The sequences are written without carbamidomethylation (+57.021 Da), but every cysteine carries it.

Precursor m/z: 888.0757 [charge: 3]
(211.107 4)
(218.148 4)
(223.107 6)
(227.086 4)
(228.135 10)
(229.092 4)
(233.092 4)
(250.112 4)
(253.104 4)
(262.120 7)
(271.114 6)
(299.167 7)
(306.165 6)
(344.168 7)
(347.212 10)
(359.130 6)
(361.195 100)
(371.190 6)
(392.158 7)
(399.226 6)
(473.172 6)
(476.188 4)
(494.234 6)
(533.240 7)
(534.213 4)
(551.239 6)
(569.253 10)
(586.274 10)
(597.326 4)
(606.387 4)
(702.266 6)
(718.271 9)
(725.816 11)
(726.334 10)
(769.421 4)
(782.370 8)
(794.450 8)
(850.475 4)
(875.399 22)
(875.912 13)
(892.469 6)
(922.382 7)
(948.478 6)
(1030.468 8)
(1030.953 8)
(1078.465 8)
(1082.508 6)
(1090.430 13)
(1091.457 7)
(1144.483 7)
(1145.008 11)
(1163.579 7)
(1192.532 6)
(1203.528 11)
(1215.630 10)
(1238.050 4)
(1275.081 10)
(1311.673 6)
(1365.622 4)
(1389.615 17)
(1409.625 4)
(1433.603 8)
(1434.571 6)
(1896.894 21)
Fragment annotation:
y_2: 361.195
y_4: 533.240
y_7: 922.382
y_8: 1078.465
y_12^2: 725.816
y_13^2: 782.370
y_14^2: 875.399
y_15: 1896.894
y_16^2: 1030.468
y_21^2: 1275.081
b_3: 228.135
y_2-NH3: 344.168
y_12-NH3: 1433.603
y_20-NH3^2: 1238.050
b_6-NH3: 586.274
internal-NN: 229.092
internal-FN: 262.120
internal-NNY: 392.158
Putative peptide: IGGFNNYFWIGLSDREMEGDWR
ID confidence: secure
Could also be: -
Theoretical neutral mass: 2661.2071 Da; Explained intensity: 46%; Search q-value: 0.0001; Protein's organism: Oncorhynchus mykiss; Neutral mass: 2661.205 Da; Order not shown by the fragments: F4-N6, G11-D14, E16-E18, G19-D20, W21-R22

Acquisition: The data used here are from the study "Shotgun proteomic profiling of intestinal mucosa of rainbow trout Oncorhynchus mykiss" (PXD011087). Species: Oncorhynchus mykiss. Recorded for this sample: material: posterior intestinal mucosa; treatment: Yersinia ruckeri biotype 1 (CSF007-82) bath exposure; time: 3 days post exposure; extract: FASP tryptic digest. The proteins had been digested by trypsin. The instrument was TripleTOF 5600.